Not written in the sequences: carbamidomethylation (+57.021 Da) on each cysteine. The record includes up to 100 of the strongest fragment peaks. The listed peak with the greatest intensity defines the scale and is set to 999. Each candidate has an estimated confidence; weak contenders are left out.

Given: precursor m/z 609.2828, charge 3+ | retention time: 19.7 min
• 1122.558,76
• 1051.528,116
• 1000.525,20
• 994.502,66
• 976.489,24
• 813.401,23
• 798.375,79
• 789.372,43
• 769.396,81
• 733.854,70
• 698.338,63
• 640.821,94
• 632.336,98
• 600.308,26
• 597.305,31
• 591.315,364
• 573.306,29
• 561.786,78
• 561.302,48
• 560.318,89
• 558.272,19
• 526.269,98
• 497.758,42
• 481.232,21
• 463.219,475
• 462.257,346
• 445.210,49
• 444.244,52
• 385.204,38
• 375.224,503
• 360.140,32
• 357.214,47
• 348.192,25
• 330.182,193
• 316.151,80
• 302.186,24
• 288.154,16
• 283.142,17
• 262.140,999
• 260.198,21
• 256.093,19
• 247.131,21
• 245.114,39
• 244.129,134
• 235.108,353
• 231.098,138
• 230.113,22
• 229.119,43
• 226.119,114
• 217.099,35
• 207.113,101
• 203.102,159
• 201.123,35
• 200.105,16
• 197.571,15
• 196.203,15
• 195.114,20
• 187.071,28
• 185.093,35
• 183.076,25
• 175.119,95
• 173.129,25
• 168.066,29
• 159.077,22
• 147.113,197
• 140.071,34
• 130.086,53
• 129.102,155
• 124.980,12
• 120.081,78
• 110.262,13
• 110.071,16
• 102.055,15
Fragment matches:
175.119 y1 +R
561.302 y5
632.336 y6 +A
769.396 y7 +H
385.204 y7++
994.502 y9 +PQ
497.758 y9++
1051.528 y10 +G
526.269 y10++
1122.558 y11 +A
561.786 y11++
597.305 y12++ +A
640.821 y13++ +S
698.338 y14++ +D
733.854 y15++ +A
798.375 y16++ +E
231.098 b2 +TE
360.140 b3 +E
976.489 y9-H2O
789.372 y16-H2O++
203.102 a2
226.119 internal AGP
230.113 internal SAA
283.142 internal GPQ
102.055 Imm-E
110.071 Imm-H
Putative peptide: TEEADSAAGPQHASLADR
Confidence: almost certain, 99%
PTMs: none
Molecular formula: C73H116N24O31
Calculated mass: 1824.8238 Da
Error: +1.5 ppm
Bond coverage: 12 of 17
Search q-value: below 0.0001
Neutral mass: 1824.827 Da

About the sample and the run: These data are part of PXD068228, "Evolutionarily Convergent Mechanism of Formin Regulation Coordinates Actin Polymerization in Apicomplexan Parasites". The sample material stems from Toxoplasma gondii ME49. Conditions of this sample: strain: ME49; extract: in-gel tryptic digest. Proteins were subjected to digestion with trypsin. Which instrument? Orbitrap Eclipse.